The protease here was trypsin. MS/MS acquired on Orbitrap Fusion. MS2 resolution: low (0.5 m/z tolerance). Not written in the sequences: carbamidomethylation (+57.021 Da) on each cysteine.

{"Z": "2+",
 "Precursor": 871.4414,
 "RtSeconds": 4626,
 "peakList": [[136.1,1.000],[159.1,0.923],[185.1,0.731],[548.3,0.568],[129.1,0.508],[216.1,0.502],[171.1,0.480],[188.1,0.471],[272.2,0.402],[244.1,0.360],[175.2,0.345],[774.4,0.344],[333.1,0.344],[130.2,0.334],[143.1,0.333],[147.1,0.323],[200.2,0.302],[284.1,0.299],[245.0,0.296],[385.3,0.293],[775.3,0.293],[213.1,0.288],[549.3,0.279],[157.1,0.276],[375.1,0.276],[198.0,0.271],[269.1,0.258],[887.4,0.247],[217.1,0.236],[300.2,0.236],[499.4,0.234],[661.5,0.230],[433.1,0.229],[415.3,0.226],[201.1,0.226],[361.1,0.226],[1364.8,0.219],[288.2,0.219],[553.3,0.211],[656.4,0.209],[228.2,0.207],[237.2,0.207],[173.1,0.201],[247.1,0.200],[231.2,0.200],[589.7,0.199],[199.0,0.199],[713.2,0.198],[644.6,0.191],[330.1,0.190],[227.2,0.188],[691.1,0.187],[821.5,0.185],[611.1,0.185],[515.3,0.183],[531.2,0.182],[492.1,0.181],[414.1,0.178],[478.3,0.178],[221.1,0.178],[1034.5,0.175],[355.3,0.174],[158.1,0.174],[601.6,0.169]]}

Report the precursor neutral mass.
Result 1740.868 Da; calc: (m/z − 1.00728) × 2.

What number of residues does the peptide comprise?
Length: 16 residues.

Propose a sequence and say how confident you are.
NTYGTGNFLLLNTGEK, 99%

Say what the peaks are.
{"y1-H2O": 129.1, "imm. Y": 136.1, "y1": 147.1, "a2": 188.1, "b2-H2O": 198.0, "b2": 216.1, "y3": 333.1, "b3-H2O": 361.1, "y5-NH3": 531.2, "y5": 548.3, "y5 iso1": 549.3, "y7": 774.4, "y8": 887.4, "y9": 1034.5}

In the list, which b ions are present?
b2.